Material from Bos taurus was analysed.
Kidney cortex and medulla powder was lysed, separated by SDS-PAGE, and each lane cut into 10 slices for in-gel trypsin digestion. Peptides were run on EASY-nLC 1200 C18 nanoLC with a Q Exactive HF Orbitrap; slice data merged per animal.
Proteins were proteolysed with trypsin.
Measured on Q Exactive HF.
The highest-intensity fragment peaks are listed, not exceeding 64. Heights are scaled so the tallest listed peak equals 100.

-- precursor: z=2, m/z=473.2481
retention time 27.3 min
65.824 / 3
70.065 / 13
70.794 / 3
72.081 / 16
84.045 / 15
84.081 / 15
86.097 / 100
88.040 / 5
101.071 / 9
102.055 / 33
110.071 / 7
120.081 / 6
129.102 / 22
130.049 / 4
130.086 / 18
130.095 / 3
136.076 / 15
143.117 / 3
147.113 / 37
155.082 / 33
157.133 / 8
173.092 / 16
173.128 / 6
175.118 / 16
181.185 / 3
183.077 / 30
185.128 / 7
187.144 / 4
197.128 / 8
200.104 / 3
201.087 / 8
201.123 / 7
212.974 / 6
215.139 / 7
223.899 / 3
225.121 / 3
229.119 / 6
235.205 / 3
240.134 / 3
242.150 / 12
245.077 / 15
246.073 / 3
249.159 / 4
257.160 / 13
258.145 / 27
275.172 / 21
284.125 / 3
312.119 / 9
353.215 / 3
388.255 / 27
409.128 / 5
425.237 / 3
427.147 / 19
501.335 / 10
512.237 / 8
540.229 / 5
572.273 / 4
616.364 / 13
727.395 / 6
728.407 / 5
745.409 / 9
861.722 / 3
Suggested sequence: EAEDLLQK (likely); else EAEDIIQK (long shot)
Mass alone cannot separate the I and L versions.
Assigned peaks (first sequence):
- 84.045: immonium E-H2O
- 84.081: immonium K-NH3
- 86.097: immonium L/I
- 88.040: immonium D
- 101.071: immonium Q
- 102.055: a1
- 129.102: y1-H2O
- 130.086: y1-NH3
- 147.113: y1
- 173.092: a2
- 183.077: b2-H2O
- 201.087: b2
- 201.123: int(DL-CO)
- 229.119: int(DL)
- 242.150: int(LQ)
- 245.077: int(ED)
- 257.160: y2-H2O
- 258.145: y2-NH3
- 275.172: y2
- 312.119: b3-H2O
- 388.255: y3
- 427.147: b4-H2O
- 501.335: y4
- 540.229: b5-H2O
- 616.364: y5
- 727.395: y6-H2O
- 745.409: y6